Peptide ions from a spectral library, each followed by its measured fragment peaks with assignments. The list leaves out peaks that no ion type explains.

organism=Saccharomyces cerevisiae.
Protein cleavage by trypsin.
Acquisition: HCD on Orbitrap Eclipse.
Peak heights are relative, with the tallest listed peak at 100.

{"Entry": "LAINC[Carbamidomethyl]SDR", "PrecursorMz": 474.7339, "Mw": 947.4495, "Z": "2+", "msms": {"157.134": [40, "a2"], "158.093": [6, "y1-NH3"], "175.120": [54, "y1"], "185.129": [32, "b2"], "228.136": [7, "internal IN"], "377.179": [8, "y3"], "537.210": [29, "y4"], "634.227": [17, "y5-NH3"], "651.253": [100, "y5"], "764.337": [69, "y6"], "818.347": [5, "y7-NH3"], "835.374": [44, "y7"]}}
Certainty: 0.99

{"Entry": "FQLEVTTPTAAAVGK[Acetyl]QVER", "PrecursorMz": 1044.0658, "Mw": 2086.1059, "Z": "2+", "msms": {"175.119": [28, "y1"], "276.135": [47, "b2"], "389.220": [9, "b3"], "518.263": [15, "b4"], "758.415": [12, "y6"], "928.524": [14, "y8"], "1268.698": [100, "y12"], "1369.745": [22, "y13"], "1470.797": [44, "y14"], "1569.850": [14, "y15"], "1570.864": [15, "y15 iso1"]}}
Certainty: 0.99

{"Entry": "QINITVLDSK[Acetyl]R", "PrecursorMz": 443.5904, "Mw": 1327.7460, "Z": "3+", "msms": {"126.091": [86, "imm(K(ac)-NH3)"], "143.118": [14, "imm(K(ac))"], "175.119": [31, "y1"], "185.165": [10, "internal VL-CO"], "201.124": [12, "internal TV"], "213.160": [11, "internal VL"], "228.135": [10, "internal IN"], "242.150": [18, "b2"], "258.145": [12, "internal SK[Acetyl]"], "338.183": [10, "b3-H2O"], "339.167": [17, "b3-NH3"], "356.194": [21, "b3"], "432.257": [55, "y3"], "469.278": [11, "b4"], "547.284": [100, "y4"], "552.315": [14, "b5-H2O"], "660.369": [63, "y5"], "759.438": [15, "y6"]}}
Certainty: 0.99

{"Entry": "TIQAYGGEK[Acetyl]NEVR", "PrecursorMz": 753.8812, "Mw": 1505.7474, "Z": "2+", "msms": {"136.076": [11, "imm(Y)"], "172.109": [8, "internal QA-CO"], "175.120": [17, "y1"], "187.145": [66, "a2"], "200.104": [17, "internal QA"], "215.140": [15, "b2"], "226.083": [21, "internal NE-H2O"], "242.151": [6, "internal IQ"], "244.093": [14, "internal NE"], "274.188": [11, "y2"], "343.198": [33, "b3"], "363.167": [7, "internal QAY"], "414.236": [15, "b4"], "517.275": [11, "y4"], "547.269": [6, "y9^2+"], "637.812": [24, "y11-H2O^2+"], "638.311": [24, "y11-H2O^2+ iso1"], "687.380": [15, "y5"], "873.443": [30, "y7"], "930.465": [100, "y8"], "1093.529": [81, "y9"], "1164.566": [73, "y10"], "1275.604": [13, "y11-NH3"], "1292.625": [32, "y11"]}}
Certainty: 0.99